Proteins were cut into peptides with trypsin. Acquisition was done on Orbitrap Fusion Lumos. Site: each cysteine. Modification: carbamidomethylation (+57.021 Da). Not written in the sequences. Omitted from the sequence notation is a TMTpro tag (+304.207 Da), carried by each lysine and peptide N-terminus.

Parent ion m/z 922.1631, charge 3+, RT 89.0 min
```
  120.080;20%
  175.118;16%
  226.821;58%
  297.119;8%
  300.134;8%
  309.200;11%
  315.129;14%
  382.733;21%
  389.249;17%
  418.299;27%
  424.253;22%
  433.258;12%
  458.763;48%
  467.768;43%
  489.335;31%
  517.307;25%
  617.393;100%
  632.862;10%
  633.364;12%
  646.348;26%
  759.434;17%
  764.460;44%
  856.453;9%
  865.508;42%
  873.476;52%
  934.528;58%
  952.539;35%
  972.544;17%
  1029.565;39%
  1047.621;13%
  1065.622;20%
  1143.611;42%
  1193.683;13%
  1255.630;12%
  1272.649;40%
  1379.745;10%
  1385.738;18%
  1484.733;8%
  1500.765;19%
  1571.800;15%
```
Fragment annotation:
175.12,y1
389.25,y3
517.31,y4
646.35,y5
759.43,y6
873.48,y7
972.54,y8
1029.57,y9
1143.61,y10
1272.65,y11
1385.74,y12
1500.77,y13
1571.80,y14
418.30,b1
489.34,b2
617.39,b3
764.46,b4
865.51,b5
952.54,b6
1065.62,b7
1193.68,b8
1379.75,b10
856.45,y7-NH3
1255.63,y11-NH3
934.53,b6-H2O
1047.62,b7-H2O
315.13,int(QAD)
120.08,F immonium
Call: LAQFTSLQADLENGVNLEQTIR (almost certain, 99%)
Mods: only the fixed ones
Theoretical neutral mass: 2763.4728 Da
Mass error: -1.9 ppm
Explained intensity: 75%
Cleavages seen: 20 of 21